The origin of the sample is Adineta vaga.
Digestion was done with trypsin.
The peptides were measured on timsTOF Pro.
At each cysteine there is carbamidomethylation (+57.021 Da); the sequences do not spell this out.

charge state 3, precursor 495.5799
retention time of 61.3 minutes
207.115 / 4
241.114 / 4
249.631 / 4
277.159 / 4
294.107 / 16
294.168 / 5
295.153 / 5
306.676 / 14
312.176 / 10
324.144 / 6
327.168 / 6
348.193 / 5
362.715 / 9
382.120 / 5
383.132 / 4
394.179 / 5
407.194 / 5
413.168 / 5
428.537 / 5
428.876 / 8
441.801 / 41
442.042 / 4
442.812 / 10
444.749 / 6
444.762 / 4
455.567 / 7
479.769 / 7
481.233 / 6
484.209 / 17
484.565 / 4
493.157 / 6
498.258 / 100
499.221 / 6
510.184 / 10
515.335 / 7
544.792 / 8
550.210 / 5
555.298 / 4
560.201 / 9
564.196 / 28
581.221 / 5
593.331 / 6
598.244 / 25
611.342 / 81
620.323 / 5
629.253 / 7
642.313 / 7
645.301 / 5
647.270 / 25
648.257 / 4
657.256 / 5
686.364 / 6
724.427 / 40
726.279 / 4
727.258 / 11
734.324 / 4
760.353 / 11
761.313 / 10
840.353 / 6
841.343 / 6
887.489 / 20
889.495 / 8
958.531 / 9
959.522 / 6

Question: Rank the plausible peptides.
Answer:
  NPDAEAYLIWHR - confident

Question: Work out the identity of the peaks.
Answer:
y3-NH3(2+) 241.114
y3(2+) 249.631
y2-H2O 294.168
y2-NH3 295.153
y2 312.176
internal WH 324.144
internal AYL 348.193
y5(2+) 362.715
internal PDAE 413.168
y7(2+) 479.769
y3-NH3 481.233
y3 498.258
b5-NH3 510.184
b6-NH3 581.221
y4-H2O 593.331
b6 598.244
y4 611.342
internal PDAEAY 647.270
y5 724.427
b7 761.313
y6 887.489
y7 958.531

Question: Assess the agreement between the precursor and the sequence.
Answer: With a calculated m/z of 495.5809, the error comes to -2.0 ppm.

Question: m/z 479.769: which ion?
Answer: At m/z 479.769 the ion is y7(2+), which denotes the last 7 residues (AYLIWHR), charge 2+.